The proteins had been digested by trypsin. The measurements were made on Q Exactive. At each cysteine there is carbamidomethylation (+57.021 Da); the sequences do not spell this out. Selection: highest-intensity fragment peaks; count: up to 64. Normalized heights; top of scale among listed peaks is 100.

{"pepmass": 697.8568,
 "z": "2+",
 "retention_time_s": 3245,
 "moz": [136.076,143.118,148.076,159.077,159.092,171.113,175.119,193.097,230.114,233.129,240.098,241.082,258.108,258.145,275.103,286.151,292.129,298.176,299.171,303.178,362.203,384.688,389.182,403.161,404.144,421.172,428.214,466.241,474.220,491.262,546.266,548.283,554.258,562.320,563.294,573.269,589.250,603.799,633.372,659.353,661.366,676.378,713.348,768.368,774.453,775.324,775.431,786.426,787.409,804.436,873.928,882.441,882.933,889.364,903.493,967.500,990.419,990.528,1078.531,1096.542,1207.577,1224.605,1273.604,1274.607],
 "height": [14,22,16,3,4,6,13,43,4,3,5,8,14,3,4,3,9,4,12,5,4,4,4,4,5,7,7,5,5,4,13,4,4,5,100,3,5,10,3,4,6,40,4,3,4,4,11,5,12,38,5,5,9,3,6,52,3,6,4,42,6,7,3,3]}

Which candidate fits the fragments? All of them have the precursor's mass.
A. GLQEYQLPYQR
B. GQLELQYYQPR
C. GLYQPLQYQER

Choose A, GLQEYQLPYQR. Matched b and y ions: 12 for A, 6 for B and 3 for C.

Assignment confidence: 0.99
Marked peaks: 175.119 -> y1 | 303.178 -> y2 | 466.241 -> y3 | 563.294 -> y4 | 676.378 -> y5 | 804.436 -> y6 | 967.500 -> y7 | 1096.542 -> y8 | 1224.605 -> y9 | 171.113 -> b2 | 299.171 -> b3 | 428.214 -> b4 | 286.151 -> y2-NH3 | 546.266 -> y4-NH3 | 659.353 -> y5-NH3 | 787.409 -> y6-NH3 | 1078.531 -> y8-H2O | 1207.577 -> y9-NH3 | 603.799 -> y9-H2O++ | 573.269 -> b5-H2O | 143.118 -> a2 | 230.114 -> QE-CO internal | 240.098 -> QE-H2O internal | 258.108 -> QE internal | 292.129 -> YQ internal | 389.182 -> PYQ internal | 403.161 -> QEY-H2O internal | 421.172 -> QEY internal | 136.076 -> imm(Y)